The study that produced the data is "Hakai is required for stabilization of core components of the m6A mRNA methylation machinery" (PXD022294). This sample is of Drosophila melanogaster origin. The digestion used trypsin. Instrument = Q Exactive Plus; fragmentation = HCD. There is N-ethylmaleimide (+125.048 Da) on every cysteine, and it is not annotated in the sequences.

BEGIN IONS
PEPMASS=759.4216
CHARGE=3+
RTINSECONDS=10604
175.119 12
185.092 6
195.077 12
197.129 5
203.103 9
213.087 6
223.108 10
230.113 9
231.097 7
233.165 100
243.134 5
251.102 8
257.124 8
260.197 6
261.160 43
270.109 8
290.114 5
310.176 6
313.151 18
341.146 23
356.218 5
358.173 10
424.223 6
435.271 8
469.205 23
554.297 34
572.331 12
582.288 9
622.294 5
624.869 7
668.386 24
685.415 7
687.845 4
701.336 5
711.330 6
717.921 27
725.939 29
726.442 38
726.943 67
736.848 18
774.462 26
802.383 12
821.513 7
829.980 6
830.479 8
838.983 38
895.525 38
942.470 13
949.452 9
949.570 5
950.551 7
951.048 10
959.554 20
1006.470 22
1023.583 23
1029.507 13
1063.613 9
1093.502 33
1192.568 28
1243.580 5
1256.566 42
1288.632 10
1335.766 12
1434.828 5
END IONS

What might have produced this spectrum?
ETGAQIEIVSGKNQSLTFLIK - 0.99

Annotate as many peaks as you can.
260.197 is y2 | 821.513 is y7 | 949.570 is y8 | 1063.613 is y9 | 624.869 is y11 2+ | 1335.766 is y12 | 668.386 is y12 2+ | 1434.828 is y13 | 717.921 is y13 2+ | 774.462 is y14 2+ | 838.983 is y15 2+ | 895.525 is y16 2+ | 959.554 is y17 2+ | 1023.583 is y19 2+ | 231.097 is b2 | 829.980 is y15-H2O 2+ | 950.551 is y17-H2O 2+ | 951.048 is y17-NH3 2+ | 213.087 is b2-H2O | 270.109 is b3-H2O | 341.146 is b4-H2O | 469.205 is b5-H2O | 582.288 is b6-H2O | 711.330 is b7-H2O | 203.103 is a2 | 230.113 is int(TGA) | 257.124 is int(GAQ) | 356.218 is int(IEI) | 358.173 is int(TGAQ) | 830.479 is y15-H2O 2+ 13C

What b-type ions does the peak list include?
b2.

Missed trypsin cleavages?
n = 1; after K12.

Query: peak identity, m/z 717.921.
m/z 717.921: y13 2+, the last 13 residues (VSGKNQSLTFLIK), charge 2+.